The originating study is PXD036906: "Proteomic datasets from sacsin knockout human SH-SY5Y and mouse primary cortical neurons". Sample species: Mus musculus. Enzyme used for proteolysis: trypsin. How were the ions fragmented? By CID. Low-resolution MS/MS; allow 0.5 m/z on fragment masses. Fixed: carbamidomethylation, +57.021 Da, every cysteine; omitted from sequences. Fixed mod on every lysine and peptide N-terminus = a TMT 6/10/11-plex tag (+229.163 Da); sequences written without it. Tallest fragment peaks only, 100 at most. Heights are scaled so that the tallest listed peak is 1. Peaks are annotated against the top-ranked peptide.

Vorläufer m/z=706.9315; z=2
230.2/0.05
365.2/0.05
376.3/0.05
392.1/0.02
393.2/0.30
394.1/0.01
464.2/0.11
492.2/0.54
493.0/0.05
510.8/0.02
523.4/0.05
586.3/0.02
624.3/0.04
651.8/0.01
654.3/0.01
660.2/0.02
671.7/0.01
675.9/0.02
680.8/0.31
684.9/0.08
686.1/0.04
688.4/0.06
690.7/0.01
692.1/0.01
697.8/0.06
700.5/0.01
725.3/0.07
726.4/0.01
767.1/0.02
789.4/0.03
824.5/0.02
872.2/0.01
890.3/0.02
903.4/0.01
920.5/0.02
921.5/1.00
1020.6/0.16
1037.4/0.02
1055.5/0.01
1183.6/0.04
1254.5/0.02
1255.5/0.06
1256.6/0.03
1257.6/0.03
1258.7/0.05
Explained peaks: 365.2 a1, 376.3 y1, 393.2 b1, 394.1 b1 M+1, 464.2 a2, 492.2 b2, 523.4 y2, 624.3 y3, 688.4 b4, 697.8 p-H2O^2+, 725.3 y4, 726.4 y4 M+1, 789.4 b5, 824.5 y5, 890.3 b6, 921.5 y6, 1020.6 y7, 1037.4 b7
Assignment: YVPVTTFK - very strong, 99%
Calculated monoisotopic mass: 1411.8481 Da; Protein: Large ribosomal subunit protein eL31 (Rpl31, P62900); Neutral mass: 1411.848 Da; Specificity: one end was not made by the enzyme